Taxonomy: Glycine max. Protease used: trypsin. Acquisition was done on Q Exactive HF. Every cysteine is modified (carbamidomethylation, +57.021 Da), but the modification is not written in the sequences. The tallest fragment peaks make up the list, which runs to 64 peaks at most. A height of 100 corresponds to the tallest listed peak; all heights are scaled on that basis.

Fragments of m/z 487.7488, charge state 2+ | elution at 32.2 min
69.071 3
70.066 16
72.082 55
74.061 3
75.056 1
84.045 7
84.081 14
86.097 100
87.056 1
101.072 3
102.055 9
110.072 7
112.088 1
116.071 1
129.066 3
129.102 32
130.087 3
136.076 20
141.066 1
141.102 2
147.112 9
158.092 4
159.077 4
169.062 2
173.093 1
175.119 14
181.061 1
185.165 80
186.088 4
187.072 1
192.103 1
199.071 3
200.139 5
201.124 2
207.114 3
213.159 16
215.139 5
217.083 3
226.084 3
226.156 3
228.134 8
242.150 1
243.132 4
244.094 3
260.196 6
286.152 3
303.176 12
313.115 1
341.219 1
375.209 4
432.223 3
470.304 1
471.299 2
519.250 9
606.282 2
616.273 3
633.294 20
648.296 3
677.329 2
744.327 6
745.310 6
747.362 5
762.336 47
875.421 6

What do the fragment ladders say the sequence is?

The precursor appears at m/z 487.7488 with charge 2+; its neutral mass is 973.483 Da.

y ions in order from the C-terminus, measured from water plus a proton (19.018):
y1 175.119: +156.101 = R
y? 303.176: +128.057 = maybe Q, or A + G; order not shown
y? 432.223: +129.047 = E
y? 519.250: +87.027 = S
y? 633.294: +114.044 = N
y? 762.336: +129.042 = E
y? 875.421: +113.085 = L/I
Intact peptide (MH+) less the final y ion: 99.07 = V

Together the steps give VLENSE[128.057 Da]R, with each open stretch written as its mass. L stands for leucine or isoleucine, which have the same mass.

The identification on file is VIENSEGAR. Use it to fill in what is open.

128.057 Da is GA, whose residues add up to 128.059.
Whole peptide: calculated 973.483 Da, measured 973.483.

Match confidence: 99%
Fragment assignments: imm. V 72.082 | imm. E-H2O 84.045 | imm. L/I 86.097 | imm. N 87.056 | int GA-CO 101.072 | imm. E 102.055 | imm. R-NH3 112.088 | int GA 129.066 | y(1)-NH3 158.092 | int EG-CO 159.077 | int EG-H2O 169.062 | y(1) 175.119 | a(2) 185.165 | int EG 187.072 | int SE-H2O 199.071 | b(2) 213.159 | int IE-CO 215.139 | int SE 217.083 | int EN-H2O 226.084 | int IE 243.132 | int EN 244.094 | y(3)-NH3 286.152 | y(3) 303.176 | y(4) 432.223 | y(5) 519.250 | y(6)-NH3 616.273 | y(6) 633.294 | y(7)-H2O 744.327 | y(7)-NH3 745.310 | y(7) 762.336 | y(8) 875.421